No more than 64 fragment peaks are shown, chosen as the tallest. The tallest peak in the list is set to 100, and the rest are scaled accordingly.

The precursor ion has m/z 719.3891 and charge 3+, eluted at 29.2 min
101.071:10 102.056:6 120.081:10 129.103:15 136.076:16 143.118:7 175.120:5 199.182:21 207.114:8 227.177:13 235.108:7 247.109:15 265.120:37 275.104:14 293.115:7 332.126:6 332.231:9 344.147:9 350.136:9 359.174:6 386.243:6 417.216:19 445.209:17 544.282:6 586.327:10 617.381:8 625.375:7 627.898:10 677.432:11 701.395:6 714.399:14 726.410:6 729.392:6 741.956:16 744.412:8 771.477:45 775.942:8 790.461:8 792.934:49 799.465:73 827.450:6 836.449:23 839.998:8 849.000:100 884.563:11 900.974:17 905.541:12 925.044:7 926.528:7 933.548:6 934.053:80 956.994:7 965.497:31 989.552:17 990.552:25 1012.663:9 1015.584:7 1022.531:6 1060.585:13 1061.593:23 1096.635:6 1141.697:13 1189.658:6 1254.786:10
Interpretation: LLEESPSSAITPELRLGMGR
Reliability: 90%
Alternative assignments: -
Modifications: none; Precursor error: +6.8 ppm; Protein match: Biotin carboxylase (DEACI_2501, A0A8S0WZR5); Protein positions: 238-257; Neutral mass: 2155.145 Da; Order not shown by the fragments: S7-G19
Labelled peaks: 102.056 (imm. E) | 175.120 (y1) | 199.182 (a2) | 227.177 (b2) | 744.412 (y14 2+) | 792.934 (y15 2+) | 827.450 (y16-H2O 2+) | 836.449 (y16 2+) | 900.974 (y17 2+) | 965.497 (y18 2+)

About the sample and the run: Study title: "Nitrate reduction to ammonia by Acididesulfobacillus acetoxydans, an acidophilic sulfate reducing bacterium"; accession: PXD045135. The sample analysed here came from Acididesulfobacillus acetoxydans. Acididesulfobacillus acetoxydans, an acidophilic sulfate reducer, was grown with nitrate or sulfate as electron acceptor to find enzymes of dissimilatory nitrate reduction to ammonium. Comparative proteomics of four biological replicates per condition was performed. Experimental condition: strain: DSM 29876; material: cells; medium: anoxic basal medium with glycerol and yeast extract; time: mid-exponential phase; treatment: sulfate as electron acceptor (20 mM sulfate). Cleavage enzyme: trypsin. The instrument in this experiment was Orbitrap Exploris 480; ions were fragmented by HCD.